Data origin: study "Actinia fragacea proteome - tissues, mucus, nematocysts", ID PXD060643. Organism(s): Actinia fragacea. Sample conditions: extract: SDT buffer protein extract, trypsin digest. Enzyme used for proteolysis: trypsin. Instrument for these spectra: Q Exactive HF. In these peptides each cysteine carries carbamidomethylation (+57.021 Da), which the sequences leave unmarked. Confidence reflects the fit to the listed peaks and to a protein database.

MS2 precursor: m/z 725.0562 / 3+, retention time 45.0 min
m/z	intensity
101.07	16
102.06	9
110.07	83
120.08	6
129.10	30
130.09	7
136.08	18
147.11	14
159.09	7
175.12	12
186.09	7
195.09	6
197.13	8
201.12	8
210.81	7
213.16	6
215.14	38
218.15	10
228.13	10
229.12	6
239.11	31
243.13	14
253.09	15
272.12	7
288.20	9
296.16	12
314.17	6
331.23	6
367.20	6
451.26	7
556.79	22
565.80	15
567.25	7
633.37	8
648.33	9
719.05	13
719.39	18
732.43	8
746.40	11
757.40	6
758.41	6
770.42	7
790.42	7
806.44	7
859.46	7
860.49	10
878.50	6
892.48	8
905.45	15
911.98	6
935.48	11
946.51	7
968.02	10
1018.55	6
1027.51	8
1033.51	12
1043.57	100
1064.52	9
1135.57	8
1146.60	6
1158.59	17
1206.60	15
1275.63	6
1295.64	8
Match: HTIVISVQHDPSITVEELR
Est. probability: 99%
Also possible: -
Mods: none | Share of listed intensity explained: 64% | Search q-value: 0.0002 | Protein: S-adenosylmethionine synthase (LOC116303936, A0A6P8IT70) | Observed mass: 2172.147 Da | Order not shown by the fragments: I3-V4, I5-Q8, S12-I13, T14-E17
Fragment ions:
imm. Q	101.07
imm. E	102.06
imm. H	110.07
y1+	175.12
int. TI-H2O	197.13
int. IS	201.12
int. IV	213.16
int. TI	215.14
int. VQ	228.13
int. VE	229.12
b2+	239.11
int. EL	243.13
int. HD	253.09
y2+	288.20
b4+	451.26
b10-H2O++	556.79
b10++	565.80
b6-H2O+	633.37
y11++	648.33
p-H2O+++	719.05
p-H2O+++ M+1	719.39
b7-H2O+	732.43
y6+	746.40
b8-H2O+	860.49
b8+	878.50
y8+	946.51
y17++	968.02
y18++	1018.55
y9+	1043.57
y10+	1158.59
y11+	1295.64